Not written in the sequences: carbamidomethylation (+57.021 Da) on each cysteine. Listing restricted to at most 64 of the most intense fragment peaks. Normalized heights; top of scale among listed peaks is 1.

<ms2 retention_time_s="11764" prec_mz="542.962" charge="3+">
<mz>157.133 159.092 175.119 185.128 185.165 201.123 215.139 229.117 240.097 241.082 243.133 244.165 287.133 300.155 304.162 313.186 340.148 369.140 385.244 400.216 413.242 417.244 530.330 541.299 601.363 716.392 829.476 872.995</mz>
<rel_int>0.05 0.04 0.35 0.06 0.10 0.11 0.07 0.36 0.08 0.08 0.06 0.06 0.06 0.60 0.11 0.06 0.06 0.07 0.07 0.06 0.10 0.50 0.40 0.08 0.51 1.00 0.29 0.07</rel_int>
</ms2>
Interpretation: LDALQQELDALLER (high, 99%)
Modifications: none; Molecular formula: C70H119N19O25; Theoretical neutral mass: 1625.8625 Da; Bonds covered: 11 of 13; Protein match: ATP-binding protein Uup (uup, Q9HZI7); Protein positions: 621-634; Protein's organism: Pseudomonas aeruginosa; Observed mass: 1625.864 Da
Assignments: {"int AL-CO": 157.133, "y1": 175.119, "int AL": 185.128, "a2": 201.123, "int EL-CO": 215.139, "b2": 229.117, "int EL": 243.133, "y2-NH3": 287.133, "b3": 300.155, "y2": 304.162, "int ALQ": 313.186, "a4": 385.244, "y3-NH3": 400.216, "b4": 413.242, "y3": 417.244, "y4": 530.330, "b5": 541.299, "y5": 601.363, "y6": 716.392, "y7": 829.476}

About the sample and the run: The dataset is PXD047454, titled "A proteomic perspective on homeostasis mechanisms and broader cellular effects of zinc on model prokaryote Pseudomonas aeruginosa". Sampled organism(s): Pseudomonas aeruginosa PAO1. Protein cleavage by trypsin. Analysis was carried out on Q Exactive.